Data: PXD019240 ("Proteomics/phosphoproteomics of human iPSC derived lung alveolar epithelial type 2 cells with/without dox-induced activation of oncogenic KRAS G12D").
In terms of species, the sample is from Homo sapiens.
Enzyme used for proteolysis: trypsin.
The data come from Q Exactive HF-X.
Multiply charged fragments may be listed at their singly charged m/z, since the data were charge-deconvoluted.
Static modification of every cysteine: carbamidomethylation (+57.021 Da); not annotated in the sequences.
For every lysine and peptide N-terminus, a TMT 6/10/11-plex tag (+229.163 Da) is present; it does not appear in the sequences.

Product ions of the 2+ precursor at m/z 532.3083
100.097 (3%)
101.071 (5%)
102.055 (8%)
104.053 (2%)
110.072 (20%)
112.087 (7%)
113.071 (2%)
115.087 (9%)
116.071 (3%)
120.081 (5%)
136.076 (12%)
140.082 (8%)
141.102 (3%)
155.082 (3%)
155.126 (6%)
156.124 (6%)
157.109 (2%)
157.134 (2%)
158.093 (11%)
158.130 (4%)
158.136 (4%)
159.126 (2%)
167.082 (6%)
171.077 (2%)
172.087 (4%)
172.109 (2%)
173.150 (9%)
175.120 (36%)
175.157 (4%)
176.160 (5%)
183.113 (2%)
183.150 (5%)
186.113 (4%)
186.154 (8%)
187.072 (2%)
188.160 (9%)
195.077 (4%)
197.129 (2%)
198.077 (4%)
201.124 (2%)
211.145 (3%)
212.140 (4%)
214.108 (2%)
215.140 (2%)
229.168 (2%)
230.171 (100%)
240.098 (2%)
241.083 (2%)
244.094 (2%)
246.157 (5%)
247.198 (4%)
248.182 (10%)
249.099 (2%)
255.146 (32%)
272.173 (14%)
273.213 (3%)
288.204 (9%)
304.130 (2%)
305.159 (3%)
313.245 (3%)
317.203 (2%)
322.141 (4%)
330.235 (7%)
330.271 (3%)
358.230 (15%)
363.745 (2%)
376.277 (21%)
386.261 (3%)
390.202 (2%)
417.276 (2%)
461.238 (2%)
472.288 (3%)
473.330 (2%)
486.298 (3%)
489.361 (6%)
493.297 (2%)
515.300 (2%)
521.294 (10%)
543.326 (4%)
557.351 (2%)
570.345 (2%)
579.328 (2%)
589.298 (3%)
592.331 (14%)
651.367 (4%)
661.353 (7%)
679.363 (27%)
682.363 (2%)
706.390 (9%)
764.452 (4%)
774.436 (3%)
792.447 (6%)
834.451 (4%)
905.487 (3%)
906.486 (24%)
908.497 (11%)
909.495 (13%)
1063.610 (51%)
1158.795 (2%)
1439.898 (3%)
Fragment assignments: 175.120 y1, 272.173 y2, 472.288 y4, 543.326 y5, 706.390 y6, 358.230 b1, 521.294 b2, 592.331 b3, 679.363 b4, 792.447 b5, 157.109 y1-H2O, 158.093 y1-NH3, 255.146 y2-NH3, 661.353 b4-H2O, 774.436 b5-H2O, 330.235 a1, 493.297 a2, 651.367 a4, 764.452 a5, 1063.610 prec, 304.130 YAS-H2O internal, 322.141 YAS internal, 101.071 imm. Q, 112.087 imm. R-NH3, 136.076 imm. Y, 230.171 cleaved tag
Proposed peptide: QYASLPR
Certainty: confident
Other possibilities: none in contention
Theoretical neutral mass: 1062.6025 Da; Precursor mass error: -0.4 ppm; Share of listed intensity explained: 53%; Bonds covered: 6 of 6; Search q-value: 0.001; Source protein: Partitioning defective 3 homolog B (PARD3B, Q8TEW8); Protein positions: 1081-1087; Species: Homo sapiens; Neutral mass: 1062.602 Da; Residues the ladder does not order: none